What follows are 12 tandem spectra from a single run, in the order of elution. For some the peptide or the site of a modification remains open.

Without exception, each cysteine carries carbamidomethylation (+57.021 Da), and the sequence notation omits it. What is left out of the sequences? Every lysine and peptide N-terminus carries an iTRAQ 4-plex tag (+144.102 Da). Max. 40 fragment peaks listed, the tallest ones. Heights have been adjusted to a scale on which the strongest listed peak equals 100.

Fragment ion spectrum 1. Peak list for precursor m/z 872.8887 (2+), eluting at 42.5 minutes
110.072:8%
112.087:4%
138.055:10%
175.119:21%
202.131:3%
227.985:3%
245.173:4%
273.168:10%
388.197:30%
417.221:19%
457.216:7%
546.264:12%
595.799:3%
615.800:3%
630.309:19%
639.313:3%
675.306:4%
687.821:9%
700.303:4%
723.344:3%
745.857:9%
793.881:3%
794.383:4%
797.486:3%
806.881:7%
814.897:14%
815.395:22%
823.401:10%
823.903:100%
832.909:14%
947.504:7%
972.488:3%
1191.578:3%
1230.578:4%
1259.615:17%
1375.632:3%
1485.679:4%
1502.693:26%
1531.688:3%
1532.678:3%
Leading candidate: GADS[+79.9663]GGEKEEGANR (firm, 99%)
From protein: Protein PBDC1 (Pbdc1, Q9D0B6) | Species: Mus musculus | Measured neutral mass: 1743.763 Da | Order not shown by the fragments: G5-E7, G11-N13
Fragment ions: 112.087 -> immonium R-NH3, 175.119 -> y1, 202.131 -> b1, 245.173 -> a2, 273.168 -> b2, 388.197 -> b3, 417.221 -> y4, 457.216 -> b4-H3PO4, 546.264 -> y5, 595.799 -> y10^2, 615.800 -> b10-H3PO4^2, 630.309 -> y11-H3PO4^2, 675.306 -> y6, 687.821 -> y12-H3PO4^2, 700.303 -> b7-H3PO4, 723.344 -> y13-H3PO4^2, 823.903 -> parent-H3PO4^2, 947.504 -> y7, 1230.578 -> b10-H3PO4, 1259.615 -> y11-H3PO4

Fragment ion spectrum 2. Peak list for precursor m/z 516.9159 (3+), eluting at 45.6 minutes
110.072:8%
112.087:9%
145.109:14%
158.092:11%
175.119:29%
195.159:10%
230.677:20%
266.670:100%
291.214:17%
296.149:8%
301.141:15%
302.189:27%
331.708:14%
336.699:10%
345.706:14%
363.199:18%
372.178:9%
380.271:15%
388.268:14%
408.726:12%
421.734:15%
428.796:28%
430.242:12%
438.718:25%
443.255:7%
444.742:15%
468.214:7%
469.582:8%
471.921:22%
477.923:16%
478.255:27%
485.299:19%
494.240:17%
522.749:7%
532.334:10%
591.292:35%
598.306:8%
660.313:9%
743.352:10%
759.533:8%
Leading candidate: KDASTS[+79.9663]PMSTR (good, 85%) or KDAS[+79.9663]TSPMSTR (speculative, 10%)
The site of the modification is ambiguous.
Measured neutral mass: 1547.726 Da | Order not shown by the fragments: K1-D2, T5-S6, S9-T10
Fragment ions, assuming the first: 112.087 -> immonium R-NH3, 145.109 -> cleaved tag, 158.092 -> y1-NH3, 175.119 -> y1, 266.670 -> b2^2, 296.149 -> y5^2, 302.189 -> b3^2, 336.699 -> b4-H2O^2, 345.706 -> b4^2, 363.199 -> y3, 494.240 -> y4, 532.334 -> b2, 591.292 -> y5, 660.313 -> y6-H3PO4

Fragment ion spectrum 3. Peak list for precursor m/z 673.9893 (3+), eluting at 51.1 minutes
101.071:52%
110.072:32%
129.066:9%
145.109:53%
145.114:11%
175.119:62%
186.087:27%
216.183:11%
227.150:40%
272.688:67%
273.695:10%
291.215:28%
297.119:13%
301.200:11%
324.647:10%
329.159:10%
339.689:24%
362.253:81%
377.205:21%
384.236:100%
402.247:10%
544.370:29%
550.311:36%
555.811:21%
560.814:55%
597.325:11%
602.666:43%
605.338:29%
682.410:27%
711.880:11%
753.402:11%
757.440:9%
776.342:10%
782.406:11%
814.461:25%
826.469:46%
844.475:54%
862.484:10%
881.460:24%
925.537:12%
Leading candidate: VAS[+79.9663]PSQGQVGSSS[+79.9663]PKR (tentative, 55%) or VASPS[+79.9663]QGQVGSSS[+79.9663]PKR (speculative, 15%) or VAS[+79.9663]PSQGQVGS[+79.9663]SSPKR (speculative, 10%) or VAS[+79.9663]PSQGQVGSS[+79.9663]SPKR (speculative, 5%)
The site of the modification is ambiguous.
From protein: Plakophilin-4 (Pkp4, Q68FH0) | Species: Mus musculus | Measured neutral mass: 2018.946 Da
Fragment ions, assuming the first: 101.071 -> immonium Q, 145.109 -> cleaved tag, 175.119 -> y1, 216.183 -> a1, 272.688 -> y3^2, 384.236 -> b3-H3PO4, 544.370 -> y3, 753.402 -> b7-H3PO4, 776.342 -> b6-H2O, 844.475 -> y7-H3PO4, 881.460 -> b8-H3PO4

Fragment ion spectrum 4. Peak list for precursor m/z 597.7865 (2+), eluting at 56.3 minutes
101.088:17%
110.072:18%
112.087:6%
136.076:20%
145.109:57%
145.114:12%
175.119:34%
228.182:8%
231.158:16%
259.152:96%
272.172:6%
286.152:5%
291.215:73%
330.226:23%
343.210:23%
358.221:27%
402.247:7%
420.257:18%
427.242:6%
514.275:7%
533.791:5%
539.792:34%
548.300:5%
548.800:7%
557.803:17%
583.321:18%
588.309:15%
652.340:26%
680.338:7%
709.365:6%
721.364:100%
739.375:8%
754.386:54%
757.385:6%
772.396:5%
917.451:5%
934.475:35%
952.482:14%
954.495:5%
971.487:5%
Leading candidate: NVSS[+79.9663]YEK (fair, 70%) or NVS[+79.9663]SYEK (speculative, 25%)
The site of the modification is ambiguous.
From protein: Protein kinase C and casein kinase substrate in neurons protein 2 (Pacsin2, Q9WVE8) | Species: Mus musculus | Measured neutral mass: 1193.558 Da
Fragment ions, assuming the first: 136.076 -> immonium Y, 145.109 -> cleaved tag, 231.158 -> a1, 259.152 -> b1, 291.215 -> y1, 330.226 -> a2, 358.221 -> b2, 402.247 -> y2-H2O, 420.257 -> y2, 427.242 -> b3-H2O, 514.275 -> b4-H3PO4, 548.800 -> parent-H3PO4^2, 583.321 -> y3, 652.340 -> y4-H3PO4, 739.375 -> y5-H3PO4

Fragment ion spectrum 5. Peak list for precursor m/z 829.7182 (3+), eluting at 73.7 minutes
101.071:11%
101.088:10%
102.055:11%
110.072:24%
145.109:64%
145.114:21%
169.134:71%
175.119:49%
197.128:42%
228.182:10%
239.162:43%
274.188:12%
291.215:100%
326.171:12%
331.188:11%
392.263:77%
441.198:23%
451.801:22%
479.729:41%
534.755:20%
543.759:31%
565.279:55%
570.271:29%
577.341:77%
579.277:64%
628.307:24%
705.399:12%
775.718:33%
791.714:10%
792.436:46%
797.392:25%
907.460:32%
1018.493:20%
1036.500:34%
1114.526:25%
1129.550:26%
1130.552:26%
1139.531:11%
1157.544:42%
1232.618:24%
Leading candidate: WAS[+79.9663]SREDAGAPVEDSQGQTK (tentative, 55%) or WASS[+79.9663]REDAGAPVEDSQGQTK (tentative, 40%)
The site of the modification is ambiguous.
From protein: Secretogranin-1 (Chgb, P16014) | Species: Mus musculus | Measured neutral mass: 2486.133 Da
Fragment ions, assuming the first: 101.071 -> immonium Q, 102.055 -> immonium E, 145.109 -> cleaved tag, 169.134 -> internal PV-CO, 197.128 -> internal PV, 274.188 -> y1-NH3, 291.215 -> y1, 326.171 -> internal PVE, 331.188 -> b1, 392.263 -> y2, 441.198 -> internal PVED, 479.729 -> b7-H3PO4^2, 543.759 -> b9-H3PO4^2, 577.341 -> y4, 579.277 -> b10-H3PO4^2, 705.399 -> y5, 792.436 -> y6, 907.460 -> y7, 1018.493 -> y8-H2O, 1036.500 -> y8, 1157.544 -> b10-H3PO4, 1232.618 -> y10

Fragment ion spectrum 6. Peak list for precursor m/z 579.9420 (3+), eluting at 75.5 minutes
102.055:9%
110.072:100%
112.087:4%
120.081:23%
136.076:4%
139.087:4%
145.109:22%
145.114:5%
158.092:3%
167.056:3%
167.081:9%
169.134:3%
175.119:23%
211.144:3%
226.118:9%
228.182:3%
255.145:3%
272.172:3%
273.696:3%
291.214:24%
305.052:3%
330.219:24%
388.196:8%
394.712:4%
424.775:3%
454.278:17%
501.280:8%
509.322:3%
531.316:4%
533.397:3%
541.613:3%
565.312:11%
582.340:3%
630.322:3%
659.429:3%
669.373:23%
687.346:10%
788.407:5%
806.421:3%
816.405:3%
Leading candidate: SSS[+79.9663]LEGFHSQYK (tentative, 40%) or SS[+79.9663]SLEGFHSQYK (speculative, 35%) or S[+79.9663]SSLEGFHSQYK (speculative, 20%)
The site of the modification is ambiguous.
From protein: GRB2-associated-binding protein 1 (Gab1, Q9QYY0) | Species: Mus musculus | Measured neutral mass: 1736.804 Da
Fragment ions, assuming the first: 102.055 -> immonium E, 110.072 -> immonium H, 120.081 -> immonium F, 136.076 -> immonium Y, 145.109 -> cleaved tag, 291.214 -> y1, 388.196 -> b3-H3PO4, 394.712 -> y5-H2O^2, 454.278 -> y2, 501.280 -> b4-H3PO4, 565.312 -> y3-NH3, 582.340 -> y3, 630.322 -> b5-H3PO4, 669.373 -> y4, 687.346 -> b6-H3PO4, 788.407 -> y5-H2O, 806.421 -> y5

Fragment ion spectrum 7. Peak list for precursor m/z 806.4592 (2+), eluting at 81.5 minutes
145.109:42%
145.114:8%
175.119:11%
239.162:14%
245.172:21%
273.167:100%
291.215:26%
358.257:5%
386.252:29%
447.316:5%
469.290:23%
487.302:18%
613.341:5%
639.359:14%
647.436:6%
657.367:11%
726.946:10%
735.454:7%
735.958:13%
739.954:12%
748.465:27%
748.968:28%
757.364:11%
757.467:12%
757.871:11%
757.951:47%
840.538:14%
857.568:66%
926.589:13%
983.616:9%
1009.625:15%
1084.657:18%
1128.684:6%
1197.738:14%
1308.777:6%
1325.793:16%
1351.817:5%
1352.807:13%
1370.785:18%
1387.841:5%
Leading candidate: QITTS[+79.9663]PITVRK (good, 95%)
From protein: Serine/threonine-protein kinase LATS1 (Lats1, Q8BYR2) | Species: Mus musculus | Measured neutral mass: 1610.904 Da | Order not shown by the fragments: T4-S5, P6-I7, T8-V9
Fragment ions: 145.109 -> cleaved tag, 245.172 -> a1, 273.167 -> b1, 291.215 -> y1, 358.257 -> a2, 386.252 -> b2, 447.316 -> y2, 469.290 -> b3-H2O, 487.302 -> b3, 647.436 -> y4, 657.367 -> b5-H3PO4, 757.467 -> parent-H3PO4^2, 840.538 -> y6-NH3, 857.568 -> y6, 926.589 -> y7-H3PO4, 1128.684 -> y9-H3PO4

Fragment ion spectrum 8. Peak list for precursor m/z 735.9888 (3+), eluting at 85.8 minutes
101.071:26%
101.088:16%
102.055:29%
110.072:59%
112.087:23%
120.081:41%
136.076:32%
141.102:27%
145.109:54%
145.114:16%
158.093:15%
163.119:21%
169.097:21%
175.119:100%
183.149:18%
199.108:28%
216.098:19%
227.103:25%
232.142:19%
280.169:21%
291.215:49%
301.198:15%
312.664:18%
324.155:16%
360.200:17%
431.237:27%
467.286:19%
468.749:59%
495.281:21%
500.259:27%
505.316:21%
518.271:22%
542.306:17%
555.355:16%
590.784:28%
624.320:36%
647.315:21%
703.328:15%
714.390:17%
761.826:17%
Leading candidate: SQASPS[+79.9663]EDEDTFELRDR (fair, 80%) or SQAS[+79.9663]PSEDEDTFELRDR (speculative, 20%)
The site of the modification is ambiguous.
From protein: BTB/POZ domain-containing adapter for CUL3-mediated RhoA degradation protein 2 (Tnfaip1, O70479) | Species: Mus musculus | Measured neutral mass: 2204.945 Da
Fragment ions, assuming the first: 101.071 -> immonium Q, 102.055 -> immonium E, 112.087 -> immonium R-NH3, 120.081 -> immonium F, 145.109 -> cleaved tag, 158.093 -> y1-NH3, 175.119 -> y1, 232.142 -> b1, 280.169 -> y4^2, 360.200 -> b2, 431.237 -> b3, 468.749 -> y7^2, 500.259 -> b4-H2O, 518.271 -> b4, 542.306 -> y4-NH3, 590.784 -> y9^2, 703.328 -> parent-H3PO4^3

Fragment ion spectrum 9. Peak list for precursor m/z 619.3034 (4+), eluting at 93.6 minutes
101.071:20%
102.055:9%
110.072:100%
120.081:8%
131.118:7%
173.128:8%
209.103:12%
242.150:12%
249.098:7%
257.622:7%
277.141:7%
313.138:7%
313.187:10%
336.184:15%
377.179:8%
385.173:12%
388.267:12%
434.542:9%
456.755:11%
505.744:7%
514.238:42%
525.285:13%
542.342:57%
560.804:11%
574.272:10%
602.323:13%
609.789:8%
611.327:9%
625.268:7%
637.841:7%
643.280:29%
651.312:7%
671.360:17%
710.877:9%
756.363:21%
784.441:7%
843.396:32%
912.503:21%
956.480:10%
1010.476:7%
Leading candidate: RVS[+79.9663]SDLQHATAQLSLEHRDS (tentative, 55%) or RVSS[+79.9663]DLQHATAQLSLEHRDS (tentative, 45%)
The site of the modification is ambiguous.
From protein: ETS domain-containing transcription factor ERF (Erf, P70459) | Species: Mus musculus | Measured neutral mass: 2473.184 Da
Fragment ions, assuming the first: 101.071 -> immonium Q, 102.055 -> immonium E, 110.072 -> immonium H, 209.103 -> internal HA, 242.150 -> internal LQ, 257.622 -> y4^2, 313.138 -> y5-H2O^2, 313.187 -> internal AQL, 336.184 -> b5-H3PO4^2, 377.179 -> y3, 385.173 -> b5^2, 456.755 -> b7-H3PO4^2, 505.744 -> b7^2, 514.238 -> y4, 525.285 -> b8-H3PO4^2, 560.804 -> b9-H3PO4^2, 574.272 -> b8^2, 609.789 -> b9^2, 611.327 -> b10-H3PO4^2, 625.268 -> y5-H2O, 643.280 -> y5, 651.312 -> b10-H2O^2, 671.360 -> b5-H3PO4, 710.877 -> b12-H3PO4^2, 756.363 -> y6, 784.441 -> b6-H3PO4, 843.396 -> y7, 912.503 -> b7-H3PO4, 956.480 -> y8, 1010.476 -> b7

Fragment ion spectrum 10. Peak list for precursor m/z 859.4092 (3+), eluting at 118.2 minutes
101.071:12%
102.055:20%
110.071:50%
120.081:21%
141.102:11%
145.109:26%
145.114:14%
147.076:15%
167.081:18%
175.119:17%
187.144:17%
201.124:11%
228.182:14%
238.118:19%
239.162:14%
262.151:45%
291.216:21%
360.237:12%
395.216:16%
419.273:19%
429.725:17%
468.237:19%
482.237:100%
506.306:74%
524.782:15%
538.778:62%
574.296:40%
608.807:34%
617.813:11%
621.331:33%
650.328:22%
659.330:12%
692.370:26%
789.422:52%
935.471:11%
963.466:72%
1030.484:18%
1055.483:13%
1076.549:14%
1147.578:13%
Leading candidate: DRPSFSEIASTLGDS[+79.9663]PADSKQ (good, 95%)
From protein: Inactive tyrosine-protein kinase 7 (Ptk7, Q8BKG3) | Species: Mus musculus | Measured neutral mass: 2575.206 Da | Order not shown by the fragments: D1-E7, T11-S15
Fragment ions: 101.071 -> immonium Q, 102.055 -> immonium E, 120.081 -> immonium F, 145.109 -> cleaved tag, 147.076 -> y1, 360.237 -> internal SK, 395.216 -> y6^2, 419.273 -> y2, 429.725 -> y7-H3PO4^2, 482.237 -> b7^2, 506.306 -> y3, 538.778 -> b8^2, 574.296 -> b9^2, 608.807 -> b10-H2O^2, 617.813 -> b10^2, 621.331 -> y4, 659.330 -> b11-H2O^2, 692.370 -> y5, 789.422 -> y6, 935.471 -> a7, 963.466 -> b7, 1030.484 -> y9-H3PO4, 1076.549 -> b8, 1147.578 -> b9

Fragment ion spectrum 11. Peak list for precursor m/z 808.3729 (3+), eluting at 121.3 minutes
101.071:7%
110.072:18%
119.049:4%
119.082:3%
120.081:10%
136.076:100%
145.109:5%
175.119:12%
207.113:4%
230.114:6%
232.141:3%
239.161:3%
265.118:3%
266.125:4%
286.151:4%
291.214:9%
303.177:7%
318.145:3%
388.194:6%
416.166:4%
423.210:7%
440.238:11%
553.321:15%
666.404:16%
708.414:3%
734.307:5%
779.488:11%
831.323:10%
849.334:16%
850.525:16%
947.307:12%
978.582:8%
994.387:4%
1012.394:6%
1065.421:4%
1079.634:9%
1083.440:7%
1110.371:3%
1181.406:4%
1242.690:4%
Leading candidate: SSS[+79.9663]SGSDDYAYTQALLLHQR (speculative, 35%) or SS[+79.9663]SSGSDDYAYTQALLLHQR (speculative, 30%) or SSSSGS[+79.9663]DDYAYTQALLLHQR (speculative, 20%) or SSSS[+79.9663]GSDDYAYTQALLLHQR (speculative, 10%)
The site of the modification is ambiguous.
From protein: TGF-beta-activated kinase 1 and MAP3K7-binding protein 3 (Tab3, Q571K4) | Species: Mus musculus | Measured neutral mass: 2422.097 Da
Fragment ions, assuming the first: 101.071 -> immonium Q, 110.072 -> immonium H, 136.076 -> immonium Y, 145.109 -> cleaved tag, 175.119 -> y1, 230.114 -> internal TQ, 232.141 -> b1, 265.118 -> internal YT, 266.125 -> internal HQ, 286.151 -> y2-NH3, 303.177 -> y2, 388.194 -> b3-H3PO4, 423.210 -> y3-NH3, 440.238 -> y3, 553.321 -> y4, 666.404 -> y5, 734.307 -> b7-H3PO4, 779.488 -> y6, 849.334 -> b8-H3PO4, 850.525 -> y7, 947.307 -> b8, 978.582 -> y8, 1012.394 -> b9-H3PO4, 1079.634 -> y9, 1083.440 -> b10-H3PO4, 1110.371 -> b9, 1181.406 -> b10, 1242.690 -> y10

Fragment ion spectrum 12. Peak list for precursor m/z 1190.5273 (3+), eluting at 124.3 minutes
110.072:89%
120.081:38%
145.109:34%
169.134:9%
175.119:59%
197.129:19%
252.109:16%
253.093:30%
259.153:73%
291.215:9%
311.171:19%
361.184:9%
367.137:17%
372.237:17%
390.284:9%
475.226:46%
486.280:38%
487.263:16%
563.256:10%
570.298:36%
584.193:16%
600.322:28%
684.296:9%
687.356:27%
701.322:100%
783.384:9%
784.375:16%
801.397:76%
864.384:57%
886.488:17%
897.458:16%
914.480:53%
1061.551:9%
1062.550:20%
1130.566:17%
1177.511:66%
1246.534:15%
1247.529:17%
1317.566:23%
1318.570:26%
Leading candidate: NLNNSNLFSPVNHDSEDLAS[+79.9663]PSEYPENGER (good, 85%) or NLNNSNLFS[+79.9663]PVNHDSEDLASPSEYPENGER (speculative, 10%)
The site of the modification is ambiguous.
From protein: Nuclear pore complex protein Nup98-Nup96 (Nup98, Q6PFD9) | Species: Mus musculus | Measured neutral mass: 3568.560 Da | Order not shown by the fragments: S9-S20, P21-E23, P25-E26, G28-E29
Fragment ions, assuming the first: 110.072 -> immonium H, 120.081 -> immonium F, 145.109 -> cleaved tag, 169.134 -> internal PV-CO, 175.119 -> y1, 197.129 -> internal PV, 252.109 -> internal NH, 253.093 -> internal HD, 259.153 -> b1, 311.171 -> internal PVN, 361.184 -> y3, 367.137 -> internal NHD, 372.237 -> b2, 475.226 -> y4, 486.280 -> b3, 563.256 -> internal PVNHD, 600.322 -> b4, 684.296 -> y6-NH3, 687.356 -> b5, 701.322 -> y6, 783.384 -> b6-H2O, 784.375 -> b6-NH3, 801.397 -> b6, 864.384 -> y7, 886.488 -> a7, 897.458 -> b7-NH3, 914.480 -> b7, 1061.551 -> b8, 1130.566 -> b9-H2O, 1177.511 -> y10, 1246.534 -> y11-H3PO4, 1247.529 -> y11-H3PO4+i, 1317.566 -> y12-H3PO4, 1318.570 -> y12-H3PO4+i

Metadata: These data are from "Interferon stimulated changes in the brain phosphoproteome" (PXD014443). Sample: Mus musculus. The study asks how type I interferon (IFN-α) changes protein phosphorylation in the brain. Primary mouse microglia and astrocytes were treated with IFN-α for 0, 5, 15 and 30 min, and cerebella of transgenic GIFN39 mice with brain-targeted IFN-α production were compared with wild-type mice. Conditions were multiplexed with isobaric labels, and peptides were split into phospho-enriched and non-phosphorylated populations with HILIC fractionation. The sample: material: primary astrocytes; extract: singly phosphorylated peptides; fraction: 2. Protein cleavage by trypsin. Source instrument: Q Exactive.